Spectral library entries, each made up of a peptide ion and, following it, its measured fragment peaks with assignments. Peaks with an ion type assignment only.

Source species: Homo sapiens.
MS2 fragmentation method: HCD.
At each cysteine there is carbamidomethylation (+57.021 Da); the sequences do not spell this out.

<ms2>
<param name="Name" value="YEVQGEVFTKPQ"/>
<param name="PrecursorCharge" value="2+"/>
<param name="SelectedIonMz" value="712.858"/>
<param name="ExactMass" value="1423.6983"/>
<mz>120.081 130.050 136.076 147.077 186.088 187.072 211.108 212.140 226.156 227.103 228.135 229.119 230.151 244.130 249.125 265.119 286.140 293.114 297.121 315.130 348.193 359.210 372.225 377.219 392.182 414.199 473.274 508.265 620.341 719.409 905.475 1015.527 1016.509 1033.529 1132.593</mz>
<rel_int>41 67 422 131 17 32 110 61 45 52 165 20 210 737 39 642 105 999 38 56 53 88 184 87 124 61 173 42 232 174 206 38 92 35 39</rel_int>
<ion>"imm F" "y1-NH3" "imm Y" "y1" "QG internal" "GE internal" "EV-H2O internal" "TK-H2O internal" "KP internal" "y2-NH3" "VQ internal" "EV internal" "TK internal" "y2" "FT internal" "a2" "GEV internal" "b2" "QGE-H2O internal" "QGE internal" "VFT internal" "FTK-H2O internal" "y3" "FTK internal" "b3" "EVQG internal" "y4" "y9-H2O^2" "y5" "y6" "y8" "y9-H2O" "y9-NH3" "y9" "y10"</ion>
</ms2>
Conf.: high, 99%

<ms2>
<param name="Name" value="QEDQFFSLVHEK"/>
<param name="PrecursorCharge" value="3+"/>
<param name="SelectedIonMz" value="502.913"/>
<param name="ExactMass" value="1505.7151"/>
<mz>110.072 120.081 129.103 147.113 173.129 201.125 207.113 237.135 240.098 241.082 244.093 249.099 258.146 267.111 276.157 350.219 355.126 366.177 373.136 391.165 395.205 413.215 430.244 437.252 479.266 483.185 501.197 512.284 625.369 630.253 631.245 648.262 712.400 859.470 1006.544</mz>
<rel_int>100 999 48 39 79 30 39 93 40 110 172 62 103 193 85 34 116 78 91 28 62 327 28 96 30 292 83 244 155 228 138 66 490 109 36</rel_int>
<ion>"imm H" "imm F" "y1-H2O" "y1" "SL-CO internal" "SL internal" "y3^2" "VH internal" "b2-H2O" "b2-NH3" "DQ internal" "HE-H2O internal" "y2-H2O" "HE internal" "y2" "LVH internal" "b3-H2O" "VHE internal" "b3" "DQF internal" "y3-H2O" "y3" "y7^2" "SLVH internal" "LVHE internal" "b4-H2O" "b4" "y4" "y5" "b5-H2O" "b5-NH3" "b5" "y6" "y7" "y8"</ion>
</ms2>
Conf.: high, 99%

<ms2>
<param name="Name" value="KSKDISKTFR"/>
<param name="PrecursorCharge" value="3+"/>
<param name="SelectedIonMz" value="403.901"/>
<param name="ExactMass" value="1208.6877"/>
<mz>112.087 175.118 198.124 199.108 201.123 216.134 221.128 244.129 267.656 276.168 310.679 313.148 319.685 322.187 331.160 376.227 385.724 398.230 423.235 433.740 441.245 442.228 444.246 459.254 497.788 532.297 541.304 551.330 620.346 638.361 642.349 659.377 751.447 848.457 849.447 866.472</mz>
<rel_int>85 280 124 96 82 328 47 52 84 87 67 75 169 254 216 238 72 682 999 114 115 143 108 91 203 163 895 372 108 714 60 99 276 53 67 608</rel_int>
<ion>"imm R-NH3" "y1" "b2-H2O" "b2-NH3" "IS internal" "b2" "b4-H2O^2" "KD internal" "y4-NH3^2" "y4^2" "y5-H2O^2" "SKD-H2O internal" "y5^2" "y2" "SKD internal" "y6^2" "b7-NH3^2" "precursor-NH3^3" "y3" "y7^2" "b4-H2O" "b4-NH3" "SKDI internal" "b4" "y8^2" "y9-H2O^2" "y9^2" "y4" "y5-H2O" "y5" "b6-NH3" "b6" "y6" "y7-H2O" "y7-NH3" "y7"</ion>
</ms2>
Conf.: high, 99%

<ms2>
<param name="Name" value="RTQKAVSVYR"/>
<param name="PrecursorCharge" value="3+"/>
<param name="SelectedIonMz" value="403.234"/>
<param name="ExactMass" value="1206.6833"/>
<mz>112.087 136.075 143.118 157.108 158.092 159.112 171.112 175.118 187.108 249.144 258.156 284.172 284.668 293.177 321.155 338.181 342.710 358.220 386.218 437.251 497.284 514.314 524.283 557.348 568.318 585.347 623.351 694.389</mz>
<rel_int>130 127 188 75 44 467 45 407 83 31 125 494 135 355 129 166 114 87 181 165 40 276 999 75 34 185 599 310</rel_int>
<ion>"imm R-NH3" "imm Y" "AV-CO internal" "y1-H2O" "y1-NH3" "VS-CO internal" "AV internal" "y1" "VS internal" "b4-NH3^2" "b2" "b5-H2O^2" "b5-NH3^2" "b5^2" "y2-NH3" "y2" "b6^2" "a3" "b3" "y3" "b4-NH3" "b4" "y4" "a5" "b5-NH3" "b5" "y5" "y6"</ion>
</ms2>
Conf.: high, 99%

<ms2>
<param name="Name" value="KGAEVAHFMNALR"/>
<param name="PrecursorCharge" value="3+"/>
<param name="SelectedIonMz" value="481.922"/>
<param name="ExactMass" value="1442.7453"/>
<mz>110.071 120.081 129.066 158.092 169.097 175.119 181.108 201.086 209.103 258.108 271.175 285.134 288.201 338.673 347.186 357.175 359.238 369.176 420.721 444.728 456.253 468.246 473.282 476.245 476.580 480.248 485.273 528.314 529.781 539.281 556.307 585.292 594.304 604.322 629.822 649.326 658.330 665.371 676.342 693.366 751.389 888.448 959.485 1058.550</mz>
<rel_int>594 327 101 44 42 211 38 40 68 201 37 42 43 150 225 81 62 60 49 325 47 44 352 273 338 118 39 60 102 145 282 57 67 761 97 40 529 48 42 183 999 355 304 56</rel_int>
<ion>"imm H" "b3-H2O^2" "GA internal" "y1-NH3" "b2-NH3" "y1" "AH-CO internal" "AE internal" "AH internal" "GAE internal" "y2-NH3" "HF internal" "y2" "b7-NH3^2" "b7^2" "GAEV internal" "y3" "b4-NH3" "b8^2" "y7^2" "y4-NH3" "b5-NH3" "y4" "precursor-NH3^3" "precursor-NH3^3 isotope" "y8^2" "b5" "a6" "y9^2" "b6-NH3" "b6" "y10-H2O^2" "y10^2" "y5" "y11^2" "y12-H2O^2" "y12^2" "a7" "b7-NH3" "b7" "y6" "y7" "y8" "y9"</ion>
</ms2>
Conf.: high, 99%